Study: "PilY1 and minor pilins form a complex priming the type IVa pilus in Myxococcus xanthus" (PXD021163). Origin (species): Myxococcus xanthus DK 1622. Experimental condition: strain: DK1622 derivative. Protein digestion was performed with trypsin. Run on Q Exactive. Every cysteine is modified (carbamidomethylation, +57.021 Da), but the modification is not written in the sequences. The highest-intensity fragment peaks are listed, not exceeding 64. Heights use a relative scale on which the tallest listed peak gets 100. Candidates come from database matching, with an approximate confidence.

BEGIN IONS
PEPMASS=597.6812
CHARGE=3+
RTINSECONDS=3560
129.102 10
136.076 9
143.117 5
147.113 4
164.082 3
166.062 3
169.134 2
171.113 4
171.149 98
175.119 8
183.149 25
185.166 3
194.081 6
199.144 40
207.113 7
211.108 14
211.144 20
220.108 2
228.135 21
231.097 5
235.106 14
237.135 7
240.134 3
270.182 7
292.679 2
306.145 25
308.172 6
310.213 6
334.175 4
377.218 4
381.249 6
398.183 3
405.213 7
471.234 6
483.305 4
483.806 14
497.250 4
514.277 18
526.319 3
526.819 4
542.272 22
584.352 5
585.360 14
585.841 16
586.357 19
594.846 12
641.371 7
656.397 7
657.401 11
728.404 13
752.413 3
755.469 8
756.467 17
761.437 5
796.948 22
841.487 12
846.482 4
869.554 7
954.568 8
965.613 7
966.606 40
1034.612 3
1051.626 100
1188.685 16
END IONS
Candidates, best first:
- VVAYAVHPILSGPAIQR	secure
Modifications: none; Elemental formula: C83H135N23O21; Calculated monoisotopic mass: 1790.0203 Da; Matched intensity: 64%; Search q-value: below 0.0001; Source protein: Ribose-phosphate pyrophosphokinase (prs, Q1D294); Location: 246-262; Species: Myxococcus xanthus; Stretches of unproven order: Y4-V6, P13-Q16
Annotation:
y1 +R	175.119
y5	584.352
y5++	292.679
y6 +G	641.371
y7 +S	728.404
y8 +L	841.487
y9 +I	954.568
y10 +P	1051.626
y10++	526.319
y11 +H	1188.685
y11++	594.846
y14++ +YAV	761.437
y15++ +A	796.948
y16++ +V	846.482
b2 +VV	199.144
b3 +A	270.182
y11-H2O++	585.841
a2	171.149
int(VA-CO)	143.117
int(VA)	171.113
int(PI-CO)	183.149
int(AY-CO)	207.113
int(PI)	211.144
int(AY)	235.106
int(VH)	237.135
int(AYA)	306.145
int(AVH)	308.172
int(VAY)	334.175
int(VAYA)	405.213
int(YAVH)	471.234
imm. Y	136.076